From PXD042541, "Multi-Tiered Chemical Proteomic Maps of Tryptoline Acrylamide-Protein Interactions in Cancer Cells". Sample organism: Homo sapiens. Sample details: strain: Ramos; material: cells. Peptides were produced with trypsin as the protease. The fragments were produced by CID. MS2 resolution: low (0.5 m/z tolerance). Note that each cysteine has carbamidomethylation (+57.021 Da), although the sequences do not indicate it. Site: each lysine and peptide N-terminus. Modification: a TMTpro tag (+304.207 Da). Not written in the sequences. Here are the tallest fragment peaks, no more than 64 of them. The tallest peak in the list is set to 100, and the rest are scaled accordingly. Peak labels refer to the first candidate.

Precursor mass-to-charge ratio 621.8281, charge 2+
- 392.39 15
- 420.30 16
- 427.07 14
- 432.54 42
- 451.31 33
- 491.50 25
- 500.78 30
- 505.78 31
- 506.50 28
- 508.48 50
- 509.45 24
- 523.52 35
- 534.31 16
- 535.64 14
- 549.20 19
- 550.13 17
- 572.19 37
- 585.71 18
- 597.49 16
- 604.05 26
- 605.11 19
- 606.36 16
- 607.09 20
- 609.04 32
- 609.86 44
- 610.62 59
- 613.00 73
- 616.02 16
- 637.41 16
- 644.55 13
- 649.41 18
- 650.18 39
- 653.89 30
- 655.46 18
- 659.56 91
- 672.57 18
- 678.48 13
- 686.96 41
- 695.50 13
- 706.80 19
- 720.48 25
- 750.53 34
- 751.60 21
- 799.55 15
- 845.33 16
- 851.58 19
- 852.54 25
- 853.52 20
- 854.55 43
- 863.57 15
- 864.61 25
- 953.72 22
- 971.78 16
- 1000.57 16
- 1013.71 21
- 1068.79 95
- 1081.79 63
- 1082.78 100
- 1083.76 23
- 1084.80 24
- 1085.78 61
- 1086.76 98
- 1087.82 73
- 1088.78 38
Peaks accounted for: 720.48 is y6+ | 851.58 is y7+ | 392.39 is b1+ | 523.52 is b2+ | 854.55 is b5+ | 953.72 is b6+ | 1068.79 is b7+ | 613.00 is p-H2O++
Candidates: {"SMPSFVDR": "high, 90%"}
Modified residues: only the fixed ones
Formula: C48[13C]7H88N12[15N]2O16S
Calculated mass: 1241.6399 Da
Intensity explained: 16%
Cleavages seen: 5 of 7
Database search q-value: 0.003
Organism: Homo sapiens
Precursor neutral mass: 1241.642 Da
Order not shown by the fragments: P3-F5